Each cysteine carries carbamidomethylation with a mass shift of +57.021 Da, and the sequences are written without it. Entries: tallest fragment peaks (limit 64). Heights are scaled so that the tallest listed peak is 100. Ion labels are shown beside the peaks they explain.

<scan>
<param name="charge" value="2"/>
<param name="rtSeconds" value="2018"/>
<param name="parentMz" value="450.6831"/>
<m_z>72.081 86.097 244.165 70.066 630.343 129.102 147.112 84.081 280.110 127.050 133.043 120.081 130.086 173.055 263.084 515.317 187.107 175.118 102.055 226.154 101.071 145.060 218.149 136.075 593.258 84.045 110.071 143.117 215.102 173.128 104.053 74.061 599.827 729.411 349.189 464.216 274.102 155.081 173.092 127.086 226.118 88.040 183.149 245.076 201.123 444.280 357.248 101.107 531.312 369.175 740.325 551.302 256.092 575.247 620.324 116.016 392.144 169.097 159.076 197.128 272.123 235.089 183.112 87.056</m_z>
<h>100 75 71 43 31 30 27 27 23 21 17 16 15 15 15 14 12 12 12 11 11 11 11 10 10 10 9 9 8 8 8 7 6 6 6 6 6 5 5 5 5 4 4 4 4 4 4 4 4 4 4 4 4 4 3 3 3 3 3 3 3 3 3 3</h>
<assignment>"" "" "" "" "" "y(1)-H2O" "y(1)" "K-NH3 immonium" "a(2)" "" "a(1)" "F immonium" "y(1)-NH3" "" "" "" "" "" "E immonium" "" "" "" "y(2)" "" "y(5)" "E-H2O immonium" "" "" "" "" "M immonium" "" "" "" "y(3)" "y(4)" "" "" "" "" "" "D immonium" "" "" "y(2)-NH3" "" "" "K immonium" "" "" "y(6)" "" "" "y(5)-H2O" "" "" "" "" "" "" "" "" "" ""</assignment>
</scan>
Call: CFEDMAK
Confidence: 99%
Modifications: only the fixed ones; Elemental formula: C37H57N9O13S2; Monoisotopic mass: 899.3517 Da; Mass error: -0.1 ppm; Matched intensity: 29%; Cleavages seen: 6 of 6; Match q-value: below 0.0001; Taxon: Sparus aurata; Observed mass: 899.352 Da
Further peaks fit a co-eluting peptide: GDVDASLPK [z=2] - 173.055 (b(2)), 244.165 (y(2)), 272.123 (b(3)), 357.248 (y(3)), 444.280 (y(4)), 515.317 (y(5)), 630.343 (y(6)), 729.411 (y(7))

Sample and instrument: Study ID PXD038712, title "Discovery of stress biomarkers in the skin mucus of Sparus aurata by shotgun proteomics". The biological material was derived from Sparus aurata. Conditions of this sample: material: skin mucus; treatment: hypoxia. Proteolysis was carried out with trypsin. The instrument in this experiment was Q Exactive.